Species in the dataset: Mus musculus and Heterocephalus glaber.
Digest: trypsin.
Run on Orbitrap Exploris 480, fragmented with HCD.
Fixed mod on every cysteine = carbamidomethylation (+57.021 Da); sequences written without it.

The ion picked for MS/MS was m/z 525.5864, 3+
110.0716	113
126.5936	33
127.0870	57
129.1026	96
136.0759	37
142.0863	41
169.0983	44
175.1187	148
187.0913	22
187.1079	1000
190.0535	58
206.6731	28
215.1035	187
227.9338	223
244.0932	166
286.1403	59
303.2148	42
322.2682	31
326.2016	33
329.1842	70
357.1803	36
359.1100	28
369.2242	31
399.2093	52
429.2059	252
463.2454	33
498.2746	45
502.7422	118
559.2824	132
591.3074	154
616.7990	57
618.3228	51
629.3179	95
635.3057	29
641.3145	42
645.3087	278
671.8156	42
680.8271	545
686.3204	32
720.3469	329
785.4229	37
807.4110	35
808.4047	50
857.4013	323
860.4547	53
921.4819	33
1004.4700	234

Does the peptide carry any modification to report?
No, none.

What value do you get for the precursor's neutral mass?
From (m/z − 1.00728) × 3 we get 1573.737 Da.

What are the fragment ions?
[(110.0716, "Imm-H"), (175.1187, "y1"), (187.1079, "a2"), (215.1035, "b2"), (244.0932, "internal-AGD"), (286.1403, "b3"), (303.2148, "y2"), (357.1803, "internal-AGDI"), (429.2059, "y6²⁺"), (463.2454, "y3"), (502.7422, "y7²⁺"), (559.2824, "y8²⁺"), (591.3074, "y4"), (616.7990, "y9²⁺"), (645.3087, "y10²⁺"), (671.8156, "y11-H2O²⁺"), (680.8271, "y11²⁺"), (720.3469, "y5"), (857.4013, "y6"), (1004.4700, "y7")]

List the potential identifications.
DVAGDIFHEQCKR
Confidence: 99%

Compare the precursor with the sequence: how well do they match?
With a calculated m/z of 525.5842, the error comes to +4.2 ppm.